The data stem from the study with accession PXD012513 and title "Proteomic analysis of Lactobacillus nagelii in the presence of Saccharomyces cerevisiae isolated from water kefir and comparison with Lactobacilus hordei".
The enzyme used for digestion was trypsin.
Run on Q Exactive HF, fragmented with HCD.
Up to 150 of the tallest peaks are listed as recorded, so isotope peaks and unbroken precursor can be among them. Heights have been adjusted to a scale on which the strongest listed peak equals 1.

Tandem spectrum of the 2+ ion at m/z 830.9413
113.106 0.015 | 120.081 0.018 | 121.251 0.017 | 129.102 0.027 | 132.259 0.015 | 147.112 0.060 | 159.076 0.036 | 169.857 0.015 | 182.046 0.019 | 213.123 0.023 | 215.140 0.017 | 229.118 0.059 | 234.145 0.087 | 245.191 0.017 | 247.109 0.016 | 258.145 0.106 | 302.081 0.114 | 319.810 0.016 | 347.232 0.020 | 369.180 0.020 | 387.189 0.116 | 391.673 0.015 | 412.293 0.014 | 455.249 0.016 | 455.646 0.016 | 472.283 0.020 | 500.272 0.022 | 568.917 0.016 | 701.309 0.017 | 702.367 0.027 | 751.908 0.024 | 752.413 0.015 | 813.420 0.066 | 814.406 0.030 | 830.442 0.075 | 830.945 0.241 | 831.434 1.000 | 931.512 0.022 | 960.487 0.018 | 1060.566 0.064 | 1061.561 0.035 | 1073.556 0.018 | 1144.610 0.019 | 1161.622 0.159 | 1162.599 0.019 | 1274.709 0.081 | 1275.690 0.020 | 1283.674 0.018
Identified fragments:
* 830.945 = prec²⁺
* 1161.622 = y10
* 387.189 = b4
* 258.145 = b3
* 234.145 = y2
* 1274.709 = y11
* 1060.566 = y9
* 147.112 = y1
* 229.118 = int. VE
* 159.076 = b2
* 1061.561 = y9 13C
* 129.102 = y1-H2O
* 702.367 = y12²⁺
* 751.908 = y13²⁺
* 931.512 = y8
* 500.272 = b5
* 369.180 = b4-H2O
* 347.232 = y3
* 215.140 = int. LT
* 752.413 = y13²⁺ 13C
Best match: SAVELTEDNLNKLSK (prob. 0.99)
Mods: none
Formula: C70H121N19O27
Bond coverage: 9 of 14
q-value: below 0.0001
Neutral mass: 1659.868 Da